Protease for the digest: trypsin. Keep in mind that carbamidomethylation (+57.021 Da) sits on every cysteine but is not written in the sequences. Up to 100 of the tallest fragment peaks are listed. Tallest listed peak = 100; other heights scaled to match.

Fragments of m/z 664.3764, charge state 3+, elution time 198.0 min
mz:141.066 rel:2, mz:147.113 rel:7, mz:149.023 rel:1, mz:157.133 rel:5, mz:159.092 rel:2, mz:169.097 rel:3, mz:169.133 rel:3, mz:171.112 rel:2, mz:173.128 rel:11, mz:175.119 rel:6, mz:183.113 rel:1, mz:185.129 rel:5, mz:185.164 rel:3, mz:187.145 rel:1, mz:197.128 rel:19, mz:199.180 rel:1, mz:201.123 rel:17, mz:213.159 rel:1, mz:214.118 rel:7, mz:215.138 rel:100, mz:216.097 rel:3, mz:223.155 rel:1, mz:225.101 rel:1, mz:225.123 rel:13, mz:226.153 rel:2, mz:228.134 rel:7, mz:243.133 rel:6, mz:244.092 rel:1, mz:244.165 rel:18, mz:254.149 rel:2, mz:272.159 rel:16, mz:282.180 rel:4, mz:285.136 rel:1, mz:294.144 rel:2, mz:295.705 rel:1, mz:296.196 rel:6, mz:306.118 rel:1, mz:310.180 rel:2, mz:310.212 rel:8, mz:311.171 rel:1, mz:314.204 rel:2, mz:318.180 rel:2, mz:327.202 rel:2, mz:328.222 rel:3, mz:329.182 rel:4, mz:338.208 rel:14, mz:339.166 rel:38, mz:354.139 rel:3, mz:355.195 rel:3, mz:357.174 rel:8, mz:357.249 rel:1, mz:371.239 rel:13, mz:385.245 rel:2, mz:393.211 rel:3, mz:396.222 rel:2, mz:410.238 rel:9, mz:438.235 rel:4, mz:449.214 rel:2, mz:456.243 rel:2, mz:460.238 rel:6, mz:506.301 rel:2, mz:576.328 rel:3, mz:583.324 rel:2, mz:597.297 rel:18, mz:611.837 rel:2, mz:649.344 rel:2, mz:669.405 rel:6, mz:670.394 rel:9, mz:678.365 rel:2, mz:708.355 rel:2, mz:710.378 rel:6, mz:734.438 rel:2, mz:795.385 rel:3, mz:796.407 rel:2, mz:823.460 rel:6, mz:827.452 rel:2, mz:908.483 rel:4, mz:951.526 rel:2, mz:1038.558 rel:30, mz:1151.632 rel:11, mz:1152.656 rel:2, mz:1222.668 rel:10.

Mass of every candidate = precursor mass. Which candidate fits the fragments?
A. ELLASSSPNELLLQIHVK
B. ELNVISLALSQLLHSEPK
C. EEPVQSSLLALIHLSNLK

B, peptide ELNVISLALSQLLHSEPK.

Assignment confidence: high
Ions assigned: 147.113 (y1), 157.133 (LA-CO internal), 173.128 (IS-CO internal), 183.113 (IS-H2O internal), 185.129 (LA internal), 185.164 (VI-CO internal), 201.123 (IS internal), 213.159 (VI internal), 214.118 (NV internal), 215.138 (a2), 216.097 (SQ internal), 225.123 (b2-H2O), 226.153 (y2-H2O), 228.134 (LN internal), 243.133 (b2), 244.165 (y2), 254.149 (SLA-H2O internal), 272.159 (SLA internal), 296.196 (ISL-H2O internal), 314.204 (ISL internal), 327.202 (LNV internal), 329.182 (a3), 339.166 (b3-H2O), 354.139 (HSE internal), 355.195 (y3-H2O), 357.174 (b3), 385.245 (ISLA internal), 438.235 (b4-H2O), 456.243 (b4), 460.238 (y4), 576.328 (y10^2), 597.297 (y5), 611.837 (y11^2), 710.378 (y6), 823.460 (y7), 951.526 (y8), 1038.558 (y9), 1151.632 (y10), 1222.668 (y11)